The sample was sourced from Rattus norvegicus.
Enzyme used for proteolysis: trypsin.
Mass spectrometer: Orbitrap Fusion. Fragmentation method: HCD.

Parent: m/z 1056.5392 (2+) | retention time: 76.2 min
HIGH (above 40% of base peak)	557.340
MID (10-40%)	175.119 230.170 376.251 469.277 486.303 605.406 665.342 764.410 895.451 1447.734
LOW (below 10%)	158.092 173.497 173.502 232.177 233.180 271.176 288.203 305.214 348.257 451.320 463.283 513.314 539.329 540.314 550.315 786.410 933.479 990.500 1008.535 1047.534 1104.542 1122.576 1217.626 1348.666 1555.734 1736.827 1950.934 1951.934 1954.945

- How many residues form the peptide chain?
  18 residues long.

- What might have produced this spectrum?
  {"(tmtpro)-ASSDVMLNGFGGDAPTLR": "99%"}

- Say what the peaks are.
  y1	175.119
y2	288.203
y4	486.303
y5	557.340
y8	786.410
y9	933.479
y10	990.500
y11	1104.542
y12	1217.626
y13	1348.666
y14	1447.734
y17	1736.827
b1	376.251
b2	463.283
b3	550.315
b4	665.342
b5	764.410
b6	895.451
b7	1008.535
b8	1122.576
b13	1555.734
y1-NH3	158.092
y2-NH3	271.176
y4-NH3	469.277
y5-H2O	539.329
y5-NH3	540.314
a1	348.257
precursor-H2O^2	1047.534
tag ion	305.214

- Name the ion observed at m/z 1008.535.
  m/z 1008.535 is b7: the first 7 residues (ASSDVML), charge 1+.

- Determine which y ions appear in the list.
  y1, y2, y4, y5, y8, y9, y10, y11, y12, y13, y14 and y17.

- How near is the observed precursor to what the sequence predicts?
  Error in ppm: -0.2 (calculated m/z 1056.5394).